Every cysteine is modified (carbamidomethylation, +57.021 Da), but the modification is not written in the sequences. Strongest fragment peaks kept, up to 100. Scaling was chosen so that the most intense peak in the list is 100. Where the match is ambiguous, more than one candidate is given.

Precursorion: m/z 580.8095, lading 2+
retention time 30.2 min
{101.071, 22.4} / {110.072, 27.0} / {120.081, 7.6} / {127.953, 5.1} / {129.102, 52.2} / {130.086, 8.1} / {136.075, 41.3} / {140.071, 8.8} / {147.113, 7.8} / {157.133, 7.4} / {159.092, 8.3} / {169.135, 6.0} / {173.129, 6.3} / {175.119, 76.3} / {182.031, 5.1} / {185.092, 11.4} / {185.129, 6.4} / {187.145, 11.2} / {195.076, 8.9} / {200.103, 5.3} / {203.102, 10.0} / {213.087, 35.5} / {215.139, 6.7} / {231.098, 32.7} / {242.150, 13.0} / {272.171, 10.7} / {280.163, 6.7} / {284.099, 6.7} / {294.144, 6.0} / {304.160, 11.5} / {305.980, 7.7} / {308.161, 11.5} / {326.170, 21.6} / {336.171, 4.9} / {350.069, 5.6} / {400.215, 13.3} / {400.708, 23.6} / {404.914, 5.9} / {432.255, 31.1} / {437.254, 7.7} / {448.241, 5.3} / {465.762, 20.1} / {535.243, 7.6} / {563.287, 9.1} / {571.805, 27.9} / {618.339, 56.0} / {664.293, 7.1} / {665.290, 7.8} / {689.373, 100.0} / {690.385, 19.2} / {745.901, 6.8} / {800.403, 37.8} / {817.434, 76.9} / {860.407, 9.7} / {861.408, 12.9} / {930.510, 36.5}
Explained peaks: 689.373: y5, 817.434: y6, 175.119: y1, 618.339: y4, 800.403: y6-NH3, 930.510: y7, 213.087: b2-H2O, 231.098: b2, 432.255: y3, 571.805: precursor-H2O 2+, 400.708: y6-NH3 2+, 101.071: Q immonium, 326.170: b3-H2O, 465.762: y7 2+, 400.215: y6-H2O 2+, 242.150: int LQ, 304.160: y2, 187.145: int TL-CO, 203.102: a2, 159.092: W immonium, 215.139: int TL, 200.103: int QA
Interpretation: ETLQAWKER 99%
PTMs: none; Molecular formula: C51H81N15O16; Monoisotopic mass: 1159.5986 Da; Mass error: +5.1 ppm; Explained intensity: 65%; Bonds covered: 7 of 8; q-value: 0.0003; Protein: N-acylglucosamine 2-epimerase (RENBP, P51606)

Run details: The sample under study is from Homo sapiens. The peptides result from digestion with trypsin. Recorded on Q Exactive HF.